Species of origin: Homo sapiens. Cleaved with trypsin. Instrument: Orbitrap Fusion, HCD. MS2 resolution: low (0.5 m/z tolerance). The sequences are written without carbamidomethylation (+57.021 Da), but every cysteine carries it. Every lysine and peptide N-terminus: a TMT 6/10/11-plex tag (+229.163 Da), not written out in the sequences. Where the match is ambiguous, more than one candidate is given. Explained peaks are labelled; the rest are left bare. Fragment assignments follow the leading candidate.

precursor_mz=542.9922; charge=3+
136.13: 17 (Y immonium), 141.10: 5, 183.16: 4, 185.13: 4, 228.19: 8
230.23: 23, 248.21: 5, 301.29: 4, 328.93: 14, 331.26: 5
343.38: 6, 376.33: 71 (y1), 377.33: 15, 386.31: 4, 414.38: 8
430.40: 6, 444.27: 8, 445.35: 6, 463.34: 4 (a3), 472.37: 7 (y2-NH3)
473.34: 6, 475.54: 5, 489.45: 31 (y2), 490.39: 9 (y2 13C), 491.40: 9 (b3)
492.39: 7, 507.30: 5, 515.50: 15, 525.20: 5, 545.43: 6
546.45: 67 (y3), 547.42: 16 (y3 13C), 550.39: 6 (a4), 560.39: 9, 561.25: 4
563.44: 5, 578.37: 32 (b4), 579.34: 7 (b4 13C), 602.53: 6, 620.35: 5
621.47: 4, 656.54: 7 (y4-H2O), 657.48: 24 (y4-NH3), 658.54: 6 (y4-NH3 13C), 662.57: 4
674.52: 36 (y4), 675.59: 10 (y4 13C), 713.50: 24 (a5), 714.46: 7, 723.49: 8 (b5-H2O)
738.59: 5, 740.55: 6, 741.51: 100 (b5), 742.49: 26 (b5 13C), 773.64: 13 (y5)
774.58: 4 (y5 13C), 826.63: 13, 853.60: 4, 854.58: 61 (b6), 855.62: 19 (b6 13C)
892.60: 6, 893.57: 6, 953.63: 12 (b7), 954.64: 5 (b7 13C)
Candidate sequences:
- FGGSYIVQGLK	very high, 99%
Precursor mass error: +0.1 ppm
Matched intensity: 71%
Organism: Homo sapiens
Measured neutral mass: 1625.955 Da